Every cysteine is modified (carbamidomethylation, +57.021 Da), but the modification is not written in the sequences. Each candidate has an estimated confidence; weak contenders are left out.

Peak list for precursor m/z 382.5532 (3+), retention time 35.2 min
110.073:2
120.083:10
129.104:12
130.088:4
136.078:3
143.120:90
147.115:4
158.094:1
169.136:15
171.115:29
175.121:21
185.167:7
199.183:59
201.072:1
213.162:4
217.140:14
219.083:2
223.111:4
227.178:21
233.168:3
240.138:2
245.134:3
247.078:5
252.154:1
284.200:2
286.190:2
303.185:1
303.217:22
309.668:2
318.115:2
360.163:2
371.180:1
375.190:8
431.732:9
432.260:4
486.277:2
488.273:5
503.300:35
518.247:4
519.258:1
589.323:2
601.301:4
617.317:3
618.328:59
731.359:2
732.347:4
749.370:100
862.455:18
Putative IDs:
1. AVLLMDAEKR	confident, 99%
Mods: none
Calculated monoisotopic mass: 1144.6274 Da
Share of listed intensity explained: 88%
Bond coverage: 8 of 9
Protein: E3 ubiquitin-protein ligase NEDD4-like (NEDD4L, Q96PU5)
Protein's organism: Homo sapiens
Neutral mass: 1144.638 Da
Fragment annotation:
143.120 a(2)
158.094 y(1)-NH3
171.115 b(2)
175.121 y(1)
185.167 internal VL-CO
199.183 internal LL-CO
213.162 internal VL
217.140 internal LM-CO
219.083 internal MD-CO
227.178 internal LL
245.134 internal LM
247.078 internal MD
252.154 y(4)^2+
284.200 b(3)
286.190 y(2)-NH3
303.217 y(2)
309.668 y(5)^2+
318.115 internal MDA
360.163 internal LMD
375.190 y(6)^2+
431.732 y(7)^2+
432.260 y(3)
488.273 y(8)^2+
503.300 y(4)
601.301 y(5)-NH3
618.328 y(5)
731.359 y(6)-H2O
732.347 y(6)-NH3
749.370 y(6)
862.455 y(7)

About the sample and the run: Taxon: Homo sapiens. Proteins were digested with trypsin. Spectra were acquired by HCD fragmentation.